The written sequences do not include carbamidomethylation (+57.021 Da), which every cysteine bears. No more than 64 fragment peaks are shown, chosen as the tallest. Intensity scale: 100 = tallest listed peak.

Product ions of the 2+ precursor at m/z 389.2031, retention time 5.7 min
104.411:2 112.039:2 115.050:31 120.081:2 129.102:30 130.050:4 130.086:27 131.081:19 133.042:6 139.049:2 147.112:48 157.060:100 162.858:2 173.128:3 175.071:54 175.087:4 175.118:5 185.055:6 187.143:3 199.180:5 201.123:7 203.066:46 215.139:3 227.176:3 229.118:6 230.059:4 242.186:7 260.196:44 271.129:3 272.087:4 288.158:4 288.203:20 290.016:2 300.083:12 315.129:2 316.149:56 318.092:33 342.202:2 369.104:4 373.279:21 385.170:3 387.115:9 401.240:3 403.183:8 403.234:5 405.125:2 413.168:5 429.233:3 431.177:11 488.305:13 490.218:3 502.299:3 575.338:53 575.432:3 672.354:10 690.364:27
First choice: SDSDLLK
Assignment confidence: 99%
Other contenders: nothing close
Modifications: none
Calculated mass: 776.3916 Da
Mass error: +0.1 ppm
Explained intensity: 68%
Bonds covered: 6 of 6
Order not fixed by the main ion series: none
Peak annotations:
  147.112 y(1)
  260.196 y(2)
  373.279 y(3)
  488.305 y(4)
  575.338 y(5)
  690.364 y(6)
  203.066 b(2)
  405.125 b(4)
  129.102 y(1)-H2O
  130.086 y(1)-NH3
  242.186 y(2)-H2O
  672.354 y(6)-H2O
  185.055 b(2)-H2O
  272.087 b(3)-H2O
  387.115 b(4)-H2O
  175.071 a(2)
  199.180 int. LL-CO
  201.123 int. DL-CO
  227.176 int. LL
  229.118 int. DL
  300.083 int. DSD-H2O
  316.149 int. SDL
  318.092 int. DSD
  342.202 int. DLL
  429.233 int. SDLL
  431.177 int. DSDL

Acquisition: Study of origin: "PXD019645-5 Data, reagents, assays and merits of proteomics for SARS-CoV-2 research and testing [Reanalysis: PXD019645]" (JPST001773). Proteins were cut into peptides with trypsin. The instrument used was Orbitrap Fusion Lumos.